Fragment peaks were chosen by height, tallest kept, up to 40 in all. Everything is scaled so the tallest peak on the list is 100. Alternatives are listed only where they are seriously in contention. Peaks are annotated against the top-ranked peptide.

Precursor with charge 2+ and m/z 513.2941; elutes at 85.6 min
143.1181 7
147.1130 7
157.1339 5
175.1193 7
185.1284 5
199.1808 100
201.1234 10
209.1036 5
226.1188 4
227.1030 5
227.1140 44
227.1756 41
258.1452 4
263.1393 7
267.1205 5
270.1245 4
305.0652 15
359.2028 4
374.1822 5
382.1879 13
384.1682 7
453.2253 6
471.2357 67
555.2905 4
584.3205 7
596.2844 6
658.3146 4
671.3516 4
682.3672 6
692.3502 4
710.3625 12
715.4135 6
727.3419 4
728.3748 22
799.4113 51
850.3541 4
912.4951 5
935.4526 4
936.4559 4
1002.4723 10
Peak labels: 227.11 = y_2; 374.18 = y_3; 471.24 = y_4; 584.32 = y_5; 671.35 = y_6; 728.37 = y_7; 799.41 = y_8; 912.50 = y_9; 227.18 = b_2; 209.10 = y_2-H2O; 453.23 = y_4-H2O; 710.36 = y_7-H2O; 199.18 = a_2; 157.13 = internal-LA-CO; 185.13 = internal-LA; 201.12 = internal-SL; 258.15 = internal-GSL; 382.19 = internal-PFH
Proposed sequence: LLAGSLPFHA (99%)
Calculated monoisotopic mass: 1024.5706 Da | Intensity explained: 76% | Bond coverage: 8 of 9 | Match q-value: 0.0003 | Observed mass: 1024.574 Da | Peptide ends: one end was not made by the enzyme | Residues whose order the peaks leave open: H9-A10

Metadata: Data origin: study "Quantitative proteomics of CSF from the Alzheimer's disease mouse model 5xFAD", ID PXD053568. The sample derives from Mus musculus. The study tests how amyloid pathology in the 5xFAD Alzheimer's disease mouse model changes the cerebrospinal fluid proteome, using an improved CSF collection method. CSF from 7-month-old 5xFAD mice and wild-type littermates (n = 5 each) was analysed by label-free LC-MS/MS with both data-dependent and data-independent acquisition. Recorded for this sample: material: cerebrospinal fluid. The peptides come from proteins digested with trypsin. MS2 spectra: HCD, acquired on Q Exactive HF.